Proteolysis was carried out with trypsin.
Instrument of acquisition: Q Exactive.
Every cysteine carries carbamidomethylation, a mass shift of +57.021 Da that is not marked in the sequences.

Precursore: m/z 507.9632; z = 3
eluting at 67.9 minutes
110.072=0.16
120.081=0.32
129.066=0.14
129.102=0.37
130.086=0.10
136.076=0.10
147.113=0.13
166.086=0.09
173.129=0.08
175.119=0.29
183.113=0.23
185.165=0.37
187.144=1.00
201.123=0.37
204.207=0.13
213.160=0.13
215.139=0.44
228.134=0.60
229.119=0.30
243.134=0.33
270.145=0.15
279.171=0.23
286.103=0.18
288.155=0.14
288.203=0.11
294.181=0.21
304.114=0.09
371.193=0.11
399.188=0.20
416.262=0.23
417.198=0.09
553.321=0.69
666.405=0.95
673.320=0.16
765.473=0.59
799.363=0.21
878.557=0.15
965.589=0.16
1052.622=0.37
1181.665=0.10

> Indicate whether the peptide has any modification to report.
No reportable modification.

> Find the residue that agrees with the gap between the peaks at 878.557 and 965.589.
Here the gap is 87.032, a match for serine (S) with its residue mass of 87.032.

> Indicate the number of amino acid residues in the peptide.
The peptide has 14 residues.

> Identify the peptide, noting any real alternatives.
AGVIESSLVLHQLR
Certainty: 0.99

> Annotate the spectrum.
110.072 = imm. H, 129.066 = b2, 173.129 = internal-SL-CO, 175.119 = y1, 183.113 = internal-SL-H2O, 185.165 = internal-VI-CO, 201.123 = internal-SL, 213.160 = internal-VI, 215.139 = internal-IE-CO, 228.134 = b3, 243.134 = internal-IE, 270.145 = internal-SSL-H2O, 286.103 = internal-ESS-H2O, 288.155 = internal-SSL, 288.203 = y2, 304.114 = internal-ESS, 416.262 = y3, 417.198 = internal-IESS, 553.321 = y4, 666.405 = y5, 765.473 = y6, 878.557 = y7, 965.589 = y8, 1052.622 = y9, 1181.665 = y10

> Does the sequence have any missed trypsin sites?
Count: 0.